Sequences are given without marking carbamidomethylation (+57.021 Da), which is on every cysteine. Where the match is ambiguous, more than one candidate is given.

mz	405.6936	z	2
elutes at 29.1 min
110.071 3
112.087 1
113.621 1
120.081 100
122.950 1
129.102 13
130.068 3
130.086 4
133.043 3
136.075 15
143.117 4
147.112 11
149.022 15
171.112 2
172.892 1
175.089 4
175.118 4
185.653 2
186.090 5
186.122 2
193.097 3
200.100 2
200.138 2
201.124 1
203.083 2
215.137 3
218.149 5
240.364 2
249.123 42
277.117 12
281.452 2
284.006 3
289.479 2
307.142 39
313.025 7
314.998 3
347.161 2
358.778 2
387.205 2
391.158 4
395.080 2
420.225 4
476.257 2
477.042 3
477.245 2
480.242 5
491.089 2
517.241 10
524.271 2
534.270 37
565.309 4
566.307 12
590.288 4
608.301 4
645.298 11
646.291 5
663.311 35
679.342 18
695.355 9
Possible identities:
1) FENLCK (near certain, 98%)
Mods: only the fixed ones; Calculated monoisotopic mass: 809.3742 Da; Mass error: -1.9 ppm; Matched intensity: 64%; Cleavages seen: 5 of 5; Order not fixed by the main ion series: none
Annotation: 120.081 -> Imm-F | 129.102 -> y1-18 | 130.086 -> y1-17 | 133.043 -> Imm-C(cam) | 147.112 -> y1 | 249.123 -> a2 | 277.117 -> b2 | 307.142 -> y2 | 391.158 -> b3 | 420.225 -> y3 | 517.241 -> y4-17 | 534.270 -> y4 | 645.298 -> y5-18 | 663.311 -> y5

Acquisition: Sample from Homo sapiens. Enzymatic digestion was performed using trypsin. Fragmentation | HCD.